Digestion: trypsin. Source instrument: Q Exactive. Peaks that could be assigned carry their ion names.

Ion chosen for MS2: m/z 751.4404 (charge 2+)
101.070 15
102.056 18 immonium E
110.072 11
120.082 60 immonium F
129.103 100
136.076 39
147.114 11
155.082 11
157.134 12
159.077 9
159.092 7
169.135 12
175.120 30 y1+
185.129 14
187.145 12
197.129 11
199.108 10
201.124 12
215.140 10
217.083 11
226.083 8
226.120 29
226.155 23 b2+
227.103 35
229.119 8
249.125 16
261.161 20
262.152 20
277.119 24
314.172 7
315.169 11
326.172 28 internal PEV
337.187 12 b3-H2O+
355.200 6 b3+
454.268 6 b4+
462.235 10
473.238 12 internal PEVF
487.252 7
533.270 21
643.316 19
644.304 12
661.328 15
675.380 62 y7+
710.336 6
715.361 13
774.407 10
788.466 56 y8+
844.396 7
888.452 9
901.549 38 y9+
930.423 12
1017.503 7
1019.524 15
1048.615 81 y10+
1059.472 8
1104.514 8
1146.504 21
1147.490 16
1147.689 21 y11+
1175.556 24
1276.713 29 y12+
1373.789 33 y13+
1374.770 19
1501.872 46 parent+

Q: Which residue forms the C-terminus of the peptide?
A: Arginine, written R.

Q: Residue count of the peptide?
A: 14 residues.

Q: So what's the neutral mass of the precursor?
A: The expression (m/z − 1.00728) × 2 evaluates to 1500.866 Da.

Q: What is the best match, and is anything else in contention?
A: KPEVFLIGATTIGR (confidence 0.99)

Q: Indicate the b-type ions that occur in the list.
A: b2, b3 and b4.

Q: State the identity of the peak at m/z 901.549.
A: Ion: y9+. m/z: 901.549. Corresponds to the last 9 residues (LIGATTIGR), charge 1+.